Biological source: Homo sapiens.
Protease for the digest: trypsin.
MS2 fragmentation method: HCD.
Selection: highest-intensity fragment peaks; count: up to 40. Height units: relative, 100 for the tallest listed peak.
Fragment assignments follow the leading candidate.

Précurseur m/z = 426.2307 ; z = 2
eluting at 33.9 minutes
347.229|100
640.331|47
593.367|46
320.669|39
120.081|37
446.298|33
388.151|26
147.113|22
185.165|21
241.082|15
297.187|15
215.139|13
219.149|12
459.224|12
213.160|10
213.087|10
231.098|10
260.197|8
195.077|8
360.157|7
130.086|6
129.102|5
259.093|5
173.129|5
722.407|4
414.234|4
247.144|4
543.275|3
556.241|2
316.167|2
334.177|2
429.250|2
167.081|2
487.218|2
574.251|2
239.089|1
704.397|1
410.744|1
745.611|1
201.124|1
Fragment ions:
- y1+ +K, 147.113
- y2+ +I, 260.197
- y3+ +S, 347.229
- y4+ +V, 446.298
- y5+ +F, 593.367
- y5++, 297.187
- y6+ +E, 722.407
- b2+ +EE, 259.093
- y1-H2O+, 129.102
- y1-NH3+, 130.086
- y4-NH3++, 215.139
- y6-H2O+, 704.397
- b2-H2O+, 241.082
- b3-H2O+, 388.151
- b4-H2O+, 487.218
- b5-H2O+, 574.251
- a2+, 231.098
- int(SI-CO), 173.129
- int(SI), 201.124
- int(FV-CO), 219.149
- int(FV), 247.144
- int(FVS-H2O), 316.167
- int(FVS), 334.177
- imm(F), 120.081
Top hit: EEFVSIK
Estimated confidence: secure
PTMs: none
Calculated monoisotopic mass: 850.4436 Da
Precursor error: +3.8 ppm
Backbone bonds with an ion: 6 of 6
Taxon: Homo sapiens
Measured neutral mass: 850.447 Da
Stretches of unproven order: none